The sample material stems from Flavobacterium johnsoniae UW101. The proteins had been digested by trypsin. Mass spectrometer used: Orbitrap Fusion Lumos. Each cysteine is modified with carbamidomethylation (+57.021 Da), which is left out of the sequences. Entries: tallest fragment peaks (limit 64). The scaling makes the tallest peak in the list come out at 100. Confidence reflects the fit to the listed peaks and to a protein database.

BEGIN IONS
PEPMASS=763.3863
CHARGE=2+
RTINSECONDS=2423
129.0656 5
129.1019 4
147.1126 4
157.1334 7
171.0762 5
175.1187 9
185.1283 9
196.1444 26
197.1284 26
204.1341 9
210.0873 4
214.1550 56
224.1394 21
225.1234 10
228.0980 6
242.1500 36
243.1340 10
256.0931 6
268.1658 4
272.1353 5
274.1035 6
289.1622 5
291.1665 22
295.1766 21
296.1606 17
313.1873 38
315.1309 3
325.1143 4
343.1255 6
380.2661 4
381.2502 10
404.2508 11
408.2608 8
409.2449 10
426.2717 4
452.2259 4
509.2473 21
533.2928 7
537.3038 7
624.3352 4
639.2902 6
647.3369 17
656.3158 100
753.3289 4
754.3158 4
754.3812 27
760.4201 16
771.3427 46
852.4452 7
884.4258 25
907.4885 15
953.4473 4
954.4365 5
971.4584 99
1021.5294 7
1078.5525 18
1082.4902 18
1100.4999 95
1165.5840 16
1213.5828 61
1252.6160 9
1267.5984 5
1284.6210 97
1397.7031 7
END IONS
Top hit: QLALESLDFGYNR [99%]
Modifications: none
Chemical formula: C68H104N18O22
Calculated monoisotopic mass: 1524.7573 Da
Cleavages seen: 12 of 12
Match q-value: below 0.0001
Protein match: Secretion system C-terminal sorting domain-containing protein (Fjoh_1188, A5FKP5)
Position in protein: 638-650
Interpreted peaks: y1 175.1187 | y2 289.1622 | y3 452.2259 | y4 509.2473 | y5 656.3158 | y6 771.3427 | y7 884.4258 | y8 971.4584 | y9 1100.4999 | y10 1213.5828 | y11 1284.6210 | y12 1397.7031 | b2 242.1500 | b3 313.1873 | b4 426.2717 | y2-NH3 272.1353 | y5-NH3 639.2902 | y6-H2O 753.3289 | y6-NH3 754.3158 | y8-H2O 953.4473 | y8-NH3 954.4365 | y9-H2O 1082.4902 | y11-NH3 1267.5984 | b2-H2O 224.1394 | b2-NH3 225.1234 | b3-H2O 295.1766 | b3-NH3 296.1606 | b4-H2O 408.2608 | b4-NH3 409.2449 | b5-H2O 537.3038 | b6-H2O 624.3352 | b8-H2O 852.4452 | a2 214.1550 | prec-H2O^2 754.3812 | internal LA-CO 157.1334 | internal LA 185.1283 | internal LE 243.1340